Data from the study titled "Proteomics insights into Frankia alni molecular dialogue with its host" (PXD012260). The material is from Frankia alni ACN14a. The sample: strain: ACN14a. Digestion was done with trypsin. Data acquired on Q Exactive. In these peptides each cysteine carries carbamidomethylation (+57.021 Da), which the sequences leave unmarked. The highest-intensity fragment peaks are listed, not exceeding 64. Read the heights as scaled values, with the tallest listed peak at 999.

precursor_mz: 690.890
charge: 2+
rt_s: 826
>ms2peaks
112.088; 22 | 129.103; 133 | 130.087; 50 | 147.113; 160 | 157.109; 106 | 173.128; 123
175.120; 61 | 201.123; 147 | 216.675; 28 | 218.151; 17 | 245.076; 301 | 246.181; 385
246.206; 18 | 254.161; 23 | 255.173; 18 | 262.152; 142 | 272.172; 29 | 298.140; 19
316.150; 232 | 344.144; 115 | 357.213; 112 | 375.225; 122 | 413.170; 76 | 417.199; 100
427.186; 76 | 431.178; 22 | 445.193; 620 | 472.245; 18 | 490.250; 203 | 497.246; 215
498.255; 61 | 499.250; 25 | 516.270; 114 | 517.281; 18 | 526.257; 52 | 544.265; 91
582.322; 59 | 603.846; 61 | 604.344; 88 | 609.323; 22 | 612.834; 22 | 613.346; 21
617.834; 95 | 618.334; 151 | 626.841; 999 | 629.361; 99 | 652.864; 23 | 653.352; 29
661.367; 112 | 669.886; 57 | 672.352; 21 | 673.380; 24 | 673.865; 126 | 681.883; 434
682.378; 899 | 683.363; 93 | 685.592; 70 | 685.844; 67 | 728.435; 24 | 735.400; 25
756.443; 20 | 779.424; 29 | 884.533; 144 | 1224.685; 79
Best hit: RPQDRVPLSNAK
Confidence: high, 99%
Mods: none; Elemental formula: C58H101N21O18; Monoisotopic mass: 1379.7633 Da; Explained intensity: 34%; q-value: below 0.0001; Protein: Aconitate hydratase A (acnA, Q0RP21); Taxon: Frankia alni; Measured neutral mass: 1379.765 Da; Stretches of unproven order: Q3-D4, P7-N10
Fragment ions:
  112.088 immonium R-NH3
  129.103 y1-H2O
  130.087 y1-NH3
  147.113 y1
  201.123 y2-NH3
  218.151 y2
  254.161 b2
  497.246 b4
  582.322 b10++
  609.323 b11-NH3++
  612.834 y11++
  617.834 b11++
  629.361 y6
  653.352 b5
  681.883 prec-H2O++
  682.378 prec-NH3++
  728.435 y7
  735.400 b6-NH3
  884.533 y8
  1224.685 y11